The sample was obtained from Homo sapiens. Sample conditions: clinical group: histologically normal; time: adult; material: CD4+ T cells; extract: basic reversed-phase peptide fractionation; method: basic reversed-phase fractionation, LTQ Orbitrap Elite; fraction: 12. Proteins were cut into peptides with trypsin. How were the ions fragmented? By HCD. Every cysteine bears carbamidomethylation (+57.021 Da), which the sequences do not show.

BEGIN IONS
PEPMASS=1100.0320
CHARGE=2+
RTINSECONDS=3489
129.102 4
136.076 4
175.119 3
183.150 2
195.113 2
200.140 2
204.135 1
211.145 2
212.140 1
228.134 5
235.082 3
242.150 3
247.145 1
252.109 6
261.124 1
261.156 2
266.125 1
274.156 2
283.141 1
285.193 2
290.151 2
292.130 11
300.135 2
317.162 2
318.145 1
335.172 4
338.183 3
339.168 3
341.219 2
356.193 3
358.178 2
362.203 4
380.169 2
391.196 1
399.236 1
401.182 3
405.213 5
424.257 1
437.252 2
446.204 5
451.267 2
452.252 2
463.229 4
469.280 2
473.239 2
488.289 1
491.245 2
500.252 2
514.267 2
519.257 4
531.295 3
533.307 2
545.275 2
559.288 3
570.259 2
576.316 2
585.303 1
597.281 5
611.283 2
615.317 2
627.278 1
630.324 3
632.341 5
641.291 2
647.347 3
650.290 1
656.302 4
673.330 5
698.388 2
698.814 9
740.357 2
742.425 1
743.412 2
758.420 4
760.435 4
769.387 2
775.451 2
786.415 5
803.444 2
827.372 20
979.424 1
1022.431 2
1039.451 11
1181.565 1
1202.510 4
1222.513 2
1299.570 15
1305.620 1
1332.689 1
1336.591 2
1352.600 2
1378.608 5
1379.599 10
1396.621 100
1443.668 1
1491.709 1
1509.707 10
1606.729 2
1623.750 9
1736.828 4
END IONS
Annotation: y1 at 175.119 | y2 at 338.183 | y3 at 437.252 | y4 at 597.281 | y6 at 827.372 | y8 at 1039.451 | y9 at 1202.510 | y10 at 1299.570 | y10++ at 650.290 | y11 at 1396.621 | y11++ at 698.814 | y12 at 1509.707 | y13 at 1623.750 | y14 at 1736.828 | b2 at 335.172 | b3 at 463.229 | b4 at 576.316 | b6 at 803.444 | y8-NH3 at 1022.431 | y11-H2O at 1378.608 | y11-NH3 at 1379.599 | y12-H2O at 1491.709 | y13-NH3 at 1606.729 | b2-H2O at 317.162 | b2-NH3 at 318.145 | b3-NH3 at 446.204 | b4-NH3 at 559.288 | b5-NH3 at 673.330 | b6-NH3 at 786.415 | a6 at 775.451 | int LP-CO at 183.150 | int PP at 195.113 | int LN-CO at 200.140 | int LP at 211.145 | int LN at 228.134 | int QL at 242.150 | int PY at 261.124 | int YQ at 292.130 | int LNL at 341.219 | int QLN at 356.193 | int PPY at 358.178 | int YQL at 405.213 | int QLNL at 469.280 | int YQLN at 519.257 | int PPYPD at 570.259 | immonium Y at 136.076
Proposed sequence: (+43.01)-KYQLNLPPYPDTECVYR
Posterior probability: 99%
Chemical formula: C99H147N25O30S
Explained intensity: 72%
Backbone bonds with an ion: 13 of 16
Protein match: NAD(P)H-hydrate epimerase (NAXE, Q8NCW5)
Location: 270-286
Species: Homo sapiens
Neutral mass: 2198.049 Da